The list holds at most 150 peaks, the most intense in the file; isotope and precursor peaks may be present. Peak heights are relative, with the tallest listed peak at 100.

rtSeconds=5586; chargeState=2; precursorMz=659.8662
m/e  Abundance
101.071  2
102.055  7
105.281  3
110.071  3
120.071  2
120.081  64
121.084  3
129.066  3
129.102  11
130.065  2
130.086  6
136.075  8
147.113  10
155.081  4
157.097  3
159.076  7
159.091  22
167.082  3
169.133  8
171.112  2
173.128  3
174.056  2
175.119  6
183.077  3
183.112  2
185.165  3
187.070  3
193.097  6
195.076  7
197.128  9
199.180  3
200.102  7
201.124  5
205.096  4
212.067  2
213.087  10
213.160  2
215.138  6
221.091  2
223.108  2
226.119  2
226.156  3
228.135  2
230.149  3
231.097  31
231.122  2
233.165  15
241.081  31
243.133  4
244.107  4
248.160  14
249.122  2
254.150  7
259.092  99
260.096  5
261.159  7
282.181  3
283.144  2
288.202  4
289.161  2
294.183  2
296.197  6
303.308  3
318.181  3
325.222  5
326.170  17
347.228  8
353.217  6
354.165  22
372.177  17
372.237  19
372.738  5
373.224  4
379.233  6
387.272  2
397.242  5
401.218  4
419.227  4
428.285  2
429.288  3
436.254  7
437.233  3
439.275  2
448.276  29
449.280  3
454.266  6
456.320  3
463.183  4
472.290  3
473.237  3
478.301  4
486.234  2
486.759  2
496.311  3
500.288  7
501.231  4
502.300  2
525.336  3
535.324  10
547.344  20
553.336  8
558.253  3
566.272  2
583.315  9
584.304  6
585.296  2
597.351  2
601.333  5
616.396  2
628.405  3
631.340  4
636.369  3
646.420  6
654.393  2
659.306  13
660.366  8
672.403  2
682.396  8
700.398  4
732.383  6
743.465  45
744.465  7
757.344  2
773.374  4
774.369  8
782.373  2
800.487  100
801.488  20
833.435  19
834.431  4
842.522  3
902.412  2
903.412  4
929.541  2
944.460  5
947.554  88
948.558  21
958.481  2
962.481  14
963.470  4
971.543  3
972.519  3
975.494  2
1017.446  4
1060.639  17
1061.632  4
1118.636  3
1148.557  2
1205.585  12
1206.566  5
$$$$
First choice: EEIFGPVVTVTK
Estimated confidence: secure
Runners-up: none
Molecular formula: C61H99N13O19; Monoisotopic mass: 1317.7180 Da; Mass error: -0.1 ppm; Share of listed intensity explained: 64%; Backbone bonds with an ion: 9 of 11; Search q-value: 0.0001
Peak identities:
m/z 102.055: a1
m/z 120.081: imm(F)
m/z 121.084: imm(F) iso1
m/z 129.102: y1-18
m/z 130.086: y1-17
m/z 147.113: y1
m/z 155.081: int(GP)
m/z 169.133: int(PV-28)
m/z 173.128: int(VT-28)
m/z 183.112: int(VT-18)
m/z 197.128: int(PV)
m/z 201.124: int(VT)
m/z 205.096: int(FG)
m/z 215.138: int(EI-28)
m/z 230.149: y2-18
m/z 231.097: a2
m/z 233.165: int(IF-28)
m/z 241.081: b2-18
m/z 243.133: int(EI)
m/z 248.160: y2
m/z 254.150: int(GPV)
m/z 259.092: b2
m/z 260.096: b2 iso1
m/z 261.159: int(IF)
m/z 296.197: int(PVV)
m/z 318.181: int(IFG)
m/z 347.228: y3
m/z 353.217: int(GPVV)
m/z 354.165: b3-18
m/z 372.177: b3
m/z 372.237: y7^2+
m/z 372.738: y7^2+ iso1
m/z 397.242: int(PVVT)
m/z 401.218: int(FGPV)
m/z 448.276: y4
m/z 449.280: y4 iso1
m/z 496.311: int(PVVTV)
m/z 501.231: b4-18
m/z 547.344: y5
m/z 558.253: b5-18
m/z 628.405: y6-18
m/z 743.465: y7
m/z 744.465: y7 iso1
m/z 800.487: y8
m/z 801.488: y8 iso1
m/z 929.541: y9-18
m/z 947.554: y9
m/z 948.558: y9 iso1
m/z 1060.639: y10

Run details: Digest: trypsin. Fragment ions were generated by HCD.